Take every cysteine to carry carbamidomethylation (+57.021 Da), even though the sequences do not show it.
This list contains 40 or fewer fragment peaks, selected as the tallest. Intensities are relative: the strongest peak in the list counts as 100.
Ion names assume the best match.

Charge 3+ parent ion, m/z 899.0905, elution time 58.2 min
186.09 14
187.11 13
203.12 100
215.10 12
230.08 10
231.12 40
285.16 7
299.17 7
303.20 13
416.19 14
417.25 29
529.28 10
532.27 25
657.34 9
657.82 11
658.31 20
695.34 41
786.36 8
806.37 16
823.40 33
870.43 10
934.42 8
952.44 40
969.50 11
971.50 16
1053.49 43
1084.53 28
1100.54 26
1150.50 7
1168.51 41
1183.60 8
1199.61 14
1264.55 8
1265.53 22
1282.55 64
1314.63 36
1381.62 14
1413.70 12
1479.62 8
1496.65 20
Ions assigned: 303.20 (y3 +GVK), 417.25 (y4 +N), 532.27 (y5 +D), 695.34 (y6 +Y), 823.40 (y7 +Q), 952.44 (y8 +E), 1053.49 (y9 +T), 1168.51 (y10 +D), 1282.55 (y11 +N), 1381.62 (y12 +V), 1496.65 (y13 +D), 231.12 (b2 +MV), 416.19 (b4 +GQ), 529.28 (b5 +L), 657.34 (b6 +Q), 971.50 (b9 +KGE), 1100.54 (b10 +E), 1199.61 (b11 +V), 1314.63 (b12 +D), 657.82 (b12^2+), 1413.70 (b13 +V), 806.37 (y7-NH3), 1150.50 (y10-H2O), 1264.55 (y11-H2O), 1265.53 (y11-NH3), 1479.62 (y13-NH3), 203.12 (a2), 186.09 (internal-GQ), 187.11 (internal-VD-CO), 215.10 (internal-VD), 230.08 (internal-ND), 285.16 (internal-VGQ), 299.17 (internal-GQL)
Possible peptides:
1. MVGQLQKGEEVDVNDTEQYDNGVK - near certain, 99%
Mods: none
Precursor mass error: +2.0 ppm
Explained intensity: 89%
Bonds covered: 17 of 23
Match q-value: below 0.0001
Protein match: Sugar ABC transporter substrate-binding protein (xylF, A0A4Y4BA09)
Residues: 313-336
Precursor neutral mass: 2694.250 Da
Residues whose order the peaks leave open: M1-V2, G3-Q4, K7-E9, G22-K24

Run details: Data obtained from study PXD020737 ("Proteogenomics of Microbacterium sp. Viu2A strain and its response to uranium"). The sample was taken from Microbacterium sp. Sample details: strain: Viu2A. Protein digestion was performed with trypsin. Acquisition instrument: Q Exactive HF.